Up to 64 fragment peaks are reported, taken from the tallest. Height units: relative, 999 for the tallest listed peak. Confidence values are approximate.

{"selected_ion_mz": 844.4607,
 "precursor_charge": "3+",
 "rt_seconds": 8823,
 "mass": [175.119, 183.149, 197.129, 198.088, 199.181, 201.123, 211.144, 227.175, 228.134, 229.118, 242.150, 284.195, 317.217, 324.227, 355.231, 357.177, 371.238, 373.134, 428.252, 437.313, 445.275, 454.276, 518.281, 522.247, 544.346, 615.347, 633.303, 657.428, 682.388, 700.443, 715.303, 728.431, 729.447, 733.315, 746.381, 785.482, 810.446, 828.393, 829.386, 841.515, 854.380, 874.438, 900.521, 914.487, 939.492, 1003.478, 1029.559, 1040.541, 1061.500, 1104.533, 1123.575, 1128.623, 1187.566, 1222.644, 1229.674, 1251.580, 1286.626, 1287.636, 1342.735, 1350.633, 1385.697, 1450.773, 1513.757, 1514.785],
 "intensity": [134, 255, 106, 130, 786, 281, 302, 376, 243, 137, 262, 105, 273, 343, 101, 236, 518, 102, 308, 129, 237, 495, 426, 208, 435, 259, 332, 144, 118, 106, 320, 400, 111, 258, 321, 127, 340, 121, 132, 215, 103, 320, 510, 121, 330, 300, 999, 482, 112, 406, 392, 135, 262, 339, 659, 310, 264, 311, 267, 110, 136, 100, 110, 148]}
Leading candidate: IIGFSPLLLQVVM[Oxidation]TEQLDM[Oxidation]PVR
Confidence: 99%
Runners-up: n/a
Formula: C114H191N27O33S2; Theoretical neutral mass: 2530.3539 Da; Mass error: +2.5 ppm; Matched intensity: 43%; Bonds covered: 15 of 21; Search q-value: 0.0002; Measured neutral mass: 2530.360 Da; Order taken from the database: F4-P6, L9-V11, P20-V21
Peak identities: 175.119 (y1); 199.181 (a2); 227.175 (b2); 284.195 (b3); 324.227 (PLL internal); 355.231 (LLQ internal); 357.177 (QLD internal); 371.238 (y3); 437.313 (PLLL internal); 454.276 (y4-CH4SO); 518.281 (y4); 615.347 (b6); 633.303 (y5); 682.388 (y6-CH4SO); 728.431 (b7); 746.381 (y6); 810.446 (y7-CH4SO); 841.515 (b8); 874.438 (y7); 1003.478 (y8); 1104.533 (y9); 1187.566 (y10-CH4SO); 1251.580 (y10); 1350.633 (y11); 1385.697 (y12-CH4SO); 1513.757 (y13-CH4SO)

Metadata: The sample was sourced from Mytilus edulis. Proteolytic enzyme: trypsin. The experiment used Q Exactive as its mass spectrometer.